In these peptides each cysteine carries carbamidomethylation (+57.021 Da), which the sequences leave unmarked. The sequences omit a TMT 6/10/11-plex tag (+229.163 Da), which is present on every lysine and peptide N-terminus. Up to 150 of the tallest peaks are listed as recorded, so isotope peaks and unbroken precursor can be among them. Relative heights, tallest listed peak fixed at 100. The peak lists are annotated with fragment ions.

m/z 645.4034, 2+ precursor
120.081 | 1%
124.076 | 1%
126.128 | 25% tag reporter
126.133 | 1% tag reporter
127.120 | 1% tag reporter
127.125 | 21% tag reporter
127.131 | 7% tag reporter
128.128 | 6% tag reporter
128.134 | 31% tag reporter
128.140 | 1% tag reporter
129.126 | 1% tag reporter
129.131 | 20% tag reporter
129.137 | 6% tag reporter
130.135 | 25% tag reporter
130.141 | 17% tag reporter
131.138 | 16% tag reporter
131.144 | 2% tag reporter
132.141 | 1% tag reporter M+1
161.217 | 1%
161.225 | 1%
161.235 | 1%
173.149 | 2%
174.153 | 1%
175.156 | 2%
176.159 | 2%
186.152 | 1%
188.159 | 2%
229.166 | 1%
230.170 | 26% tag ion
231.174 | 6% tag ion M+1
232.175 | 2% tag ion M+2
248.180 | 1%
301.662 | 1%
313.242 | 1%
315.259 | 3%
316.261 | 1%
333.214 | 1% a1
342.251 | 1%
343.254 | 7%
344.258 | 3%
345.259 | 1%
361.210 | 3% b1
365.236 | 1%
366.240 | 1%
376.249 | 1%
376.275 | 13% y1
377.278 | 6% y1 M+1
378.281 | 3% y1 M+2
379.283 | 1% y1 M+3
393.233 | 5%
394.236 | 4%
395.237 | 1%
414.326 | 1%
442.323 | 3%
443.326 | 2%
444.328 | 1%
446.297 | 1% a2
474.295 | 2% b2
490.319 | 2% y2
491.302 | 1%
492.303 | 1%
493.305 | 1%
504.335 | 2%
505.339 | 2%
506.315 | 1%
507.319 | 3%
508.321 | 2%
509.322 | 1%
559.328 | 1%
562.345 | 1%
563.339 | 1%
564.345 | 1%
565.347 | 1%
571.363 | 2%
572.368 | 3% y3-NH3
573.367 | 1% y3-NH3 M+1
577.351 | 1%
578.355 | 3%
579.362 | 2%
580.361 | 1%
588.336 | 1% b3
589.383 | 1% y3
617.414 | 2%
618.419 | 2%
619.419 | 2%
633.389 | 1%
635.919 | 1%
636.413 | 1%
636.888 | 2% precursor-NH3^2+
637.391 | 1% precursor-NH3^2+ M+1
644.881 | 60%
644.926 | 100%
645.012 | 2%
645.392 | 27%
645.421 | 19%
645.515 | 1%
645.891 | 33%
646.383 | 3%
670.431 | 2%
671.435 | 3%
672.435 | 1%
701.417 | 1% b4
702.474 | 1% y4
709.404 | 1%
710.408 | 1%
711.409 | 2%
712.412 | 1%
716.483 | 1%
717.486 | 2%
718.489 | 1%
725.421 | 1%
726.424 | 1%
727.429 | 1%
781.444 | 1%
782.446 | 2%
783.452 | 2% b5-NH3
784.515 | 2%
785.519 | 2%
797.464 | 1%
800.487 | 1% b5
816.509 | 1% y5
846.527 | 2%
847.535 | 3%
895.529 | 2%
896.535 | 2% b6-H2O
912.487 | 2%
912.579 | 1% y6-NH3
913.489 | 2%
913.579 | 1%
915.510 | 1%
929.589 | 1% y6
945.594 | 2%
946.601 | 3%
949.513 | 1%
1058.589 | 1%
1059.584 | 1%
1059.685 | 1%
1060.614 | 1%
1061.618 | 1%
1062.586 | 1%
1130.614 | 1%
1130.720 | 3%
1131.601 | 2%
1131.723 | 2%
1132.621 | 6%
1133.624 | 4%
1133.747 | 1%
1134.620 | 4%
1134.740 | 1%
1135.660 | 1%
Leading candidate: MINLVNK
Certainty: secure
PTMs: only the fixed ones; Matched intensity: 39%; Bonds covered: 6 of 6; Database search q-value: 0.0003; Species: Oceanidesulfovibrio marinus; Stretches of unproven order: none
Probably co-isolated: LVEVIQK (2+, m/z 643.93): b2 = 442.323; y2 = 504.335; b3 = 571.363; y3 = 617.414; b4 = 670.431; y4 = 716.483

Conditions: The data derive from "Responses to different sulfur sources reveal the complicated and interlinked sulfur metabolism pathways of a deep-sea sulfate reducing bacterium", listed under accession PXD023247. This sample is of Oceanidesulfovibrio marinus origin. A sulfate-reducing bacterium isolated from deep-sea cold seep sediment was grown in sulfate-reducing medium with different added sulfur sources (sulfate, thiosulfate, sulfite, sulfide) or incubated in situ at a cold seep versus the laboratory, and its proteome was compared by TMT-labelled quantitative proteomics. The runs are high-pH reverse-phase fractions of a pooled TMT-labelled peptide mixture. The sample: run type: fraction series; strain: CS1; material: cells. The peptides result from digestion with trypsin. Data were collected with HCD fragmentation on Q Exactive Plus.